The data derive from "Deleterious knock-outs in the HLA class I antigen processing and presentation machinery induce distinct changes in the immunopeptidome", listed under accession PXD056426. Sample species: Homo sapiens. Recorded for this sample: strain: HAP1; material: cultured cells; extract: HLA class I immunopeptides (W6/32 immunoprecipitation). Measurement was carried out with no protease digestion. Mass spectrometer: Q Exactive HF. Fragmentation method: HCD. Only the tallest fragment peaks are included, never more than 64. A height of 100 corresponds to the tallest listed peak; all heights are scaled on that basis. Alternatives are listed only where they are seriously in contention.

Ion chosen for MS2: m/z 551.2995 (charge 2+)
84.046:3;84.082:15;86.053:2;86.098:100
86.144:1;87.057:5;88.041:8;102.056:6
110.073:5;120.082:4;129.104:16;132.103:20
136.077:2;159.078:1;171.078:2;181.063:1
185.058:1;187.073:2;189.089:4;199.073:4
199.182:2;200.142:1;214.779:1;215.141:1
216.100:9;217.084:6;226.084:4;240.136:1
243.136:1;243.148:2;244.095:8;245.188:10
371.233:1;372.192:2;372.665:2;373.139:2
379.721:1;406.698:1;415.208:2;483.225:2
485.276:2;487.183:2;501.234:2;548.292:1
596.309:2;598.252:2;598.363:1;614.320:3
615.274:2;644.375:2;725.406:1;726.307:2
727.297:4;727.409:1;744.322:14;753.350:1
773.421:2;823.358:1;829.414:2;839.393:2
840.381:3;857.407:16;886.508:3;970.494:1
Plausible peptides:
#1 NEENKEIIL (confidence 99%)
PTMs: none
Calculated monoisotopic mass: 1100.5714 Da
Share of listed intensity explained: 73%
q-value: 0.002
Protein match: Exosome complex exonuclease RRP44 (DIS3, Q9Y2L1)
Position in protein: 269-277
Species: Homo sapiens
Observed mass: 1100.584 Da
Fragment annotation:
  84.046 immonium E-H2O
  84.082 immonium K-NH3
  86.098 immonium L/I
  87.057 a1
  102.056 immonium E
  132.103 y1
  215.141 int EI-CO
  216.100 a2
  226.084 b2-H2O
  243.136 int EI
  243.148 int NK
  244.095 b2
  245.188 y2
  371.233 int KEI
  372.192 int ENK
  372.665 b6++
  373.139 b3
  485.276 y8-H2O++
  487.183 b4
  501.234 int EENK
  598.252 b5-NH3
  615.274 b5
  726.307 b6-H2O
  727.297 b6-NH3
  744.322 b6
  829.414 a7
  839.393 b7-H2O
  840.381 b7-NH3
  857.407 b7
  970.494 b8